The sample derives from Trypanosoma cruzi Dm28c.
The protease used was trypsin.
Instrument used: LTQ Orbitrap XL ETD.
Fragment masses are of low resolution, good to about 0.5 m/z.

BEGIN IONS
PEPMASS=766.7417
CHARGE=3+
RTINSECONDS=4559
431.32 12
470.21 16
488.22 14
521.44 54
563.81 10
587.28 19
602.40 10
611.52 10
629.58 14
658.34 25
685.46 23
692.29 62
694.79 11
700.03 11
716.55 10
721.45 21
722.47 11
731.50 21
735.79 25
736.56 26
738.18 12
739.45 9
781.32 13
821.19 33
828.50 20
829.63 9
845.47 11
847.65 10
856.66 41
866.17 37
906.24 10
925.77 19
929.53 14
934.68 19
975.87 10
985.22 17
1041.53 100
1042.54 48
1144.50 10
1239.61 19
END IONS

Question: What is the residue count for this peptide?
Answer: Residue count: 22.

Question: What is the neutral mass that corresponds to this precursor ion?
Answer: The neutral mass is 2297.203 Da, from (m/z − 1.00728) × 3.

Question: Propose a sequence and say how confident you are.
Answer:
#1 [+42.0106]-SSLTGVAVATNTLPVENWGALR [99%]

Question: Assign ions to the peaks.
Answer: 602.40: y5; 845.47: y7; 1041.53: y9; 521.44: y9^2+; 685.46: y12^2+; 735.79: y13^2+; 821.19: y15^2+; 856.66: y16^2+; 906.24: y17^2+; 934.68: y18^2+; 985.22: y19^2+; 431.32: b4; 488.22: b5; 587.28: b6; 658.34: b7; 828.50: b9; 929.53: b10; 1144.50: b12; 629.58: b13^2+; 847.65: y16-H2O^2+; 470.21: b5-H2O; 739.45: b8-H2O; 563.81: b12-H2O^2+; 1239.61: b13-H2O; 829.63: b9 isotope; 1042.54: y9 isotope

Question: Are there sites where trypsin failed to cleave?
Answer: No missed sites.

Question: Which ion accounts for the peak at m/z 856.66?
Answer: m/z 856.66 is identified as y16^2+, representing the last 16 residues (AVATNTLPVENWGALR), charge 2+.

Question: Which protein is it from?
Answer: Histone chaperone RTT106/FACT complex subunit SPT16-like middle domain-containing protein (C4B63_4g116, A0A2V2W1X5), residues 2 to 23 (shared; other genes: 3).